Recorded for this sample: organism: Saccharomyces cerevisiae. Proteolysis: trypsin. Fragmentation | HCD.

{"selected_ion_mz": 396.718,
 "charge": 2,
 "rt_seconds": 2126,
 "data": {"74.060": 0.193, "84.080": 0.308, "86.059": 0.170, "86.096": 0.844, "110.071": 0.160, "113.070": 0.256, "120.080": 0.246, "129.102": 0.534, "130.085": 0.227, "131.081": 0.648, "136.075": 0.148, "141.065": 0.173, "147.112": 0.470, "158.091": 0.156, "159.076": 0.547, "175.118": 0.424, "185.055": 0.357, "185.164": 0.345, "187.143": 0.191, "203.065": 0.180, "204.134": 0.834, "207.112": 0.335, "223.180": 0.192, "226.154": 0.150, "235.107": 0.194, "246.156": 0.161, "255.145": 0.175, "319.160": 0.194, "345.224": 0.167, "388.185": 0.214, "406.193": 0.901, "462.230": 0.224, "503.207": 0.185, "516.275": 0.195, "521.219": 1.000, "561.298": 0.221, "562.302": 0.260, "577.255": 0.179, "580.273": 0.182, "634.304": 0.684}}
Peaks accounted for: y1+ +K at 147.112, y5+ at 580.273, y1-H2O+ at 129.102, y1-NH3+ at 130.085, y5-CH4SO+ at 516.275, a2+ at 185.164, immonium T at 74.060, immonium K-NH3 at 84.080, immonium L/I at 86.096
Candidate peptides:
- VIM[+15.9949]ATNK, 0.90
Theoretical neutral mass: 791.4211 Da; Explained intensity: 25%; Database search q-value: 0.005; Observed mass: 791.421 Da